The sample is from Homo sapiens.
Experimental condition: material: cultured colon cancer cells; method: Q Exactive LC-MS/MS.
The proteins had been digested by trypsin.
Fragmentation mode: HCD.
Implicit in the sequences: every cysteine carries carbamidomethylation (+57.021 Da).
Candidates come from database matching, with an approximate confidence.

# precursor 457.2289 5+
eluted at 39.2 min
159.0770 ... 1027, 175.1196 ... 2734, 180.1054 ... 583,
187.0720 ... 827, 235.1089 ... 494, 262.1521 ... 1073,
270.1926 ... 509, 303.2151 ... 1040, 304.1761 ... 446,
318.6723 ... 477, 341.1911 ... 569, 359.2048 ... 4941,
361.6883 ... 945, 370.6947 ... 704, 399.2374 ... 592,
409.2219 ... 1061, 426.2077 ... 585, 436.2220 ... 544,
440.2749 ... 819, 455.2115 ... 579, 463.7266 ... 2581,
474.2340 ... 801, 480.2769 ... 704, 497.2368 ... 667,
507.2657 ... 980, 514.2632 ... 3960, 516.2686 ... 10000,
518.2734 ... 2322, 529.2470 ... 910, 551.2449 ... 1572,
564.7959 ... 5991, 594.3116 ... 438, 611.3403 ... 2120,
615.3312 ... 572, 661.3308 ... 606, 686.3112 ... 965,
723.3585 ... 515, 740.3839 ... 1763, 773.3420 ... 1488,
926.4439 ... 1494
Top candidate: RLEDFRVDPPMGEEGNHKR - 99%
Elemental formula: C96H152N32O31S
Monoisotopic mass: 2281.1022 Da
Precursor mass error: +2.6 ppm
Bond coverage: 14 of 18
From protein: La-related protein 1 (LARP1, Q6PKG0)
Residues: 1020-1038
Measured neutral mass: 2281.108 Da
Peaks accounted for: 159.0770 (internal GE-CO), 175.1196 (y1), 187.0720 (internal GE), 270.1926 (b2), 303.2151 (y2), 304.1761 (internal FR), 361.6883 (y6-H2O++), 370.6947 (y6++), 399.2374 (b3), 409.2219 (b6++), 426.2077 (y7-H2O++), 440.2749 (y3), 455.2115 (y8-NH3++), 463.7266 (y8++), 497.2368 (b4-NH3), 507.2657 (b8-H2O++), 514.2632 (b4), 516.2686 (b8++), 518.2734 (internal DFRV), 529.2470 (y9++), 564.7959 (b9++), 594.3116 (y5-NH3), 611.3403 (y5), 661.3308 (b5), 723.3585 (y6-NH3), 740.3839 (y6), 926.4439 (y8)